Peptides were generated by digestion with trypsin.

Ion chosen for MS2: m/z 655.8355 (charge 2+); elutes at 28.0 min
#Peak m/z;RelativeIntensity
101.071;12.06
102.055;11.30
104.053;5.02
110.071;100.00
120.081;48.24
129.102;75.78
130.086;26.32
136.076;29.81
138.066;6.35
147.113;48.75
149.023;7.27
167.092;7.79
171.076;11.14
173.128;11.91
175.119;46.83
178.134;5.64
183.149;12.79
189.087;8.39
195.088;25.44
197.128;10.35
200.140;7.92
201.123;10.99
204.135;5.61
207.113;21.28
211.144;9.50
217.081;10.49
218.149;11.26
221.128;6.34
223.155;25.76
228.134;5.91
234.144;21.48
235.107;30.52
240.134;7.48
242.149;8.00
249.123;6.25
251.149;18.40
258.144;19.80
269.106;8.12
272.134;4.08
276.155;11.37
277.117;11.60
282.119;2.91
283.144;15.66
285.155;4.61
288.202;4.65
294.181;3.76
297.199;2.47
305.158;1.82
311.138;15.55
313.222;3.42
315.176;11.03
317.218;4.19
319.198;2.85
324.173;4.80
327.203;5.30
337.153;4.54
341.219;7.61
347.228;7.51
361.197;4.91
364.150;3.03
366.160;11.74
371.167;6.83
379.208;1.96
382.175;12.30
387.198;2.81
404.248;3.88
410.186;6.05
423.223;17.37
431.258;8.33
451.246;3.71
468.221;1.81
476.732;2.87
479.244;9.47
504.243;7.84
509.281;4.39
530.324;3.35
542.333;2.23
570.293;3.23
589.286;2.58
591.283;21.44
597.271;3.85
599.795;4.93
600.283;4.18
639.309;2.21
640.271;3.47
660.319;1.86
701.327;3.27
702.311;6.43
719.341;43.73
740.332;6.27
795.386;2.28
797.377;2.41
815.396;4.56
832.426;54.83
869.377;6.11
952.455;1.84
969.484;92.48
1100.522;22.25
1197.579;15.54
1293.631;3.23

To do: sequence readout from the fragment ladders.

The precursor sits at m/z 655.8355 with charge 2+, so the neutral mass is 1309.656 Da.

y series, read from the C-terminus, beginning at water plus a proton (19.018):
y1 175.119: +156.101 = R
y? 591.283: +416.164 = residues left unassigned
y? 719.341: +128.058 = Q
y? 832.426: +113.085 = L/I
y? 969.484: +137.058 = H
y? 1100.522: +131.038 = M
y? 1197.579: +97.057 = P
What remains between the final y ion and the whole peptide (MH+)? 113.08 = L/I

b series, read from the N-terminus, beginning at a proton (1.007):
b2 211.144: +210.137 = a gap, perhaps L/I + P
b4 479.244: +268.100 = a gap, perhaps H + M

Result: LPMHLQ(416.164 Da)R, incomplete where a mass is shown. I and L are not distinguished.

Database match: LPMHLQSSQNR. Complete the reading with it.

SSQN weighs 416.166, for the gap of 416.164.
Total: 1309.656 Da calculated, 1309.656 Da from the precursor.

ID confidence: 0.99
Peak identities: [(175.119, "y1"), (591.283, "y5"), (719.341, "y6"), (832.426, "y7"), (969.484, "y8"), (1100.522, "y9"), (1197.579, "y10"), (211.144, "b2"), (479.244, "b4"), (272.134, "y2-NH3"), (701.327, "y6-H2O"), (702.311, "y6-NH3"), (815.396, "y7-NH3"), (952.455, "y8-NH3"), (476.732, "y8-NH3^2+"), (324.173, "b3-H2O"), (183.149, "a2"), (451.246, "a4"), (366.160, "int. PMH"), (379.208, "int. HLQ"), (101.071, "immonium Q"), (104.053, "immonium M"), (110.071, "immonium H")]